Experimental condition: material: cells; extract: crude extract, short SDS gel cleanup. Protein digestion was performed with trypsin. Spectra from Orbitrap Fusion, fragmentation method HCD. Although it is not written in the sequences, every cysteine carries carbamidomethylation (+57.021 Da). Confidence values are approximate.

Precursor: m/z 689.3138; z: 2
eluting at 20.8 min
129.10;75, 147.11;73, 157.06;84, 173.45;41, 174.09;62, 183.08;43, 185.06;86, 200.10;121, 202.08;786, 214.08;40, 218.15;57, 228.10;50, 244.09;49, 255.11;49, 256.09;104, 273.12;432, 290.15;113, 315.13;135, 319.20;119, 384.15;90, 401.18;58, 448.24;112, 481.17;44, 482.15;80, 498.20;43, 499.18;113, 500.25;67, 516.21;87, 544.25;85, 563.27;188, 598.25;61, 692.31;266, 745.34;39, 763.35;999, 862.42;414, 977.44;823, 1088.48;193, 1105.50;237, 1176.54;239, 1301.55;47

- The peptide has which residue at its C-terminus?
  K, lysine.

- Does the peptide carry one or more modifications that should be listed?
  No, none.

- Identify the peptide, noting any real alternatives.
  SNAQDVAEDETAK
P(correct): 99%

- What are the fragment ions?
  129.10 y1-H2O, 147.11 y1, 174.09 a2, 185.06 b2-NH3, 200.10 int(AQ), 202.08 b2, 218.15 y2, 244.09 int(QD), 255.11 b3-H2O, 256.09 b3-NH3, 273.12 b3, 315.13 int(AQD), 319.20 y3, 384.15 b4-NH3, 401.18 b4, 448.24 y4, 498.20 b5-H2O, 499.18 b5-NH3, 516.21 b5, 544.25 y10-H2O++, 563.27 y5, 598.25 b6-NH3, 692.31 y6, 745.34 y7-H2O, 763.35 y7, 862.42 y8, 977.44 y9, 1088.48 y10-NH3, 1105.50 y10, 1176.54 y11

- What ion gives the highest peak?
  m/z 763.35: y7, the last 7 residues (AEDETAK), charge 1+.

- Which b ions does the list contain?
  b2, b3, b4 and b5.